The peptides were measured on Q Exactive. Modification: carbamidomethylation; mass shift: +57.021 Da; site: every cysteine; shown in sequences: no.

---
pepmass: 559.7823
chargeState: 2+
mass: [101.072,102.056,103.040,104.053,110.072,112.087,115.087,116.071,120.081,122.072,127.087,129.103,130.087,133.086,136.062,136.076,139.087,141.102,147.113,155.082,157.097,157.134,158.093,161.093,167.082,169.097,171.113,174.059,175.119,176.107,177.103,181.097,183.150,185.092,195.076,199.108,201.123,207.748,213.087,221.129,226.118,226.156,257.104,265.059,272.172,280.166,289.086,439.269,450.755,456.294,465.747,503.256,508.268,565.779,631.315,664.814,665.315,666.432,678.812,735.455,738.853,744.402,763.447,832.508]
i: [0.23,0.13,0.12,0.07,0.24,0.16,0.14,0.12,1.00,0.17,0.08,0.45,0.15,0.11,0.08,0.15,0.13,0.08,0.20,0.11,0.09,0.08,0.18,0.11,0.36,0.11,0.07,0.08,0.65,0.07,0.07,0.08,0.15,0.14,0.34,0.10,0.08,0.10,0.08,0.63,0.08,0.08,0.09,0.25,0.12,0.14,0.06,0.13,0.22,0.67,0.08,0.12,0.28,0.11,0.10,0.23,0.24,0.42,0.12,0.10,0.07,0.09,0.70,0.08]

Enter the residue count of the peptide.
The peptide has 10 residues.

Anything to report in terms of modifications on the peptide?
Yes. Modification entry: phosphorylation on S4.

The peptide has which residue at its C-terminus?
Arginine, R.

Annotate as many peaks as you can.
[(175.119, "y1+"), (456.294, "y4+"), (666.432, "y6+"), (465.747, "y8++"), (158.093, "y1-NH3+"), (439.269, "y4-NH3+"), (735.455, "y7-H3PO4+"), (832.508, "y8-H3PO4+"), (161.093, "a2+"), (112.087, "immonium R-NH3")]

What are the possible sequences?
1) TSPS(+79.97)PIPALR, strong
2) TS(+79.97)PSPIPALR, very weak

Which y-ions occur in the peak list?
y1, y4, y6 and y8.